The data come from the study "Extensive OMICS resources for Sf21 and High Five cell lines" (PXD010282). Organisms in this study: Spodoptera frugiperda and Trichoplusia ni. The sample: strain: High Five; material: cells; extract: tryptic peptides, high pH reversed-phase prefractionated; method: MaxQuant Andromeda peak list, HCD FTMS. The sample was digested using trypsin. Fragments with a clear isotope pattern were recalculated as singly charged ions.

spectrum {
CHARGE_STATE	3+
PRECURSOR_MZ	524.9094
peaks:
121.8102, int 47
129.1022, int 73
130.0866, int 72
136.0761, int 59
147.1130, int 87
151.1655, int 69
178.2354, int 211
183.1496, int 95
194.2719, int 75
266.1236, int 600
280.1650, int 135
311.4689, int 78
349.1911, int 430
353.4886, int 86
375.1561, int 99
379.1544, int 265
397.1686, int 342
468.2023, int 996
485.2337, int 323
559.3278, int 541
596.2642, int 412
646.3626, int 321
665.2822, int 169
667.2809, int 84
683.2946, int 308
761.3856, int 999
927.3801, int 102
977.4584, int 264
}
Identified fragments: {"y1+ +K": 147.1130, "y3+ +AM": 349.1911, "y5+ +PI": 559.3278, "y5++": 280.1650, "y6+ +S": 646.3626, "y7+ +D": 761.3856, "y9+ +SE": 977.4584, "b2+ +HQ": 266.1236, "b3+ +M": 397.1686, "b4+ +A": 468.2023, "b5+ +Q": 596.2642, "b6+ +S": 683.2946, "b8+ +ED": 927.3801, "y1-H2O+": 129.1022, "y1-NH3+": 130.0866, "b3-H2O+": 379.1544, "b6-H2O+": 665.2822}
Top candidate: HQMAQSEDSPIAMK - confident
Mods: none
Formula: C64H105N19O23S2
Explained intensity: 83%
Bonds covered: 10 of 13
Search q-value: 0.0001